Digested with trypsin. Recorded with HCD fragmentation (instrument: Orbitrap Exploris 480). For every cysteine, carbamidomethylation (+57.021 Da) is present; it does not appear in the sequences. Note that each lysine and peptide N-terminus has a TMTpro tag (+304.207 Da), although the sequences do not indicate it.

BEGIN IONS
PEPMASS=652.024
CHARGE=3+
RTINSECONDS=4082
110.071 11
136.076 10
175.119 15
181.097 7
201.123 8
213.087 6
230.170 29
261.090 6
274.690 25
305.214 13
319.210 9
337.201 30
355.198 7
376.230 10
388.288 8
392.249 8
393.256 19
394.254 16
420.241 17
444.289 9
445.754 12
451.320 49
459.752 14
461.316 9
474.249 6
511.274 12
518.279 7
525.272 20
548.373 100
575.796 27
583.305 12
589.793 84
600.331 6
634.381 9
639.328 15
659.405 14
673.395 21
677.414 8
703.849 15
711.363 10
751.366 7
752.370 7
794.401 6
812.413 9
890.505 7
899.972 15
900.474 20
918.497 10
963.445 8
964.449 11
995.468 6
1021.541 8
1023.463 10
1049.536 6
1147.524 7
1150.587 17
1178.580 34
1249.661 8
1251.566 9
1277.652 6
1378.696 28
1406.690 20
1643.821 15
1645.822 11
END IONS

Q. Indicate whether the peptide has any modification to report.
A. No modifications to list.

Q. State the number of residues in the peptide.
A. Residue count: 12.

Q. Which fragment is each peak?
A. 213.087: int(PD); 261.090: int(ME); 274.690: y2++; 305.214: cleaved tag; 337.201: b3++; 451.320: y1+; 459.752: b6++; 461.316: b1+; 525.272: b7++; 548.373: y2+; 589.793: b8++; 639.328: b9++; 659.405: y3-H2O+; 673.395: b3+; 677.414: y3+; 703.849: b10++; 752.370: b11++; 890.505: a6+; 918.497: b6+; 1021.541: a7+; 1049.536: b7+; 1150.587: a8+; 1178.580: b8+; 1249.661: a9+; 1277.652: b9+; 1378.696: y10-H2O+; 1406.690: b10+

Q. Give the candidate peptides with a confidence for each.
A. RPDSSAMEVEPK
Conf.: 0.99

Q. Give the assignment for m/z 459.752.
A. mz=459.752; ion=b6++; description=the first 6 residues (RPDSSA), charge 2+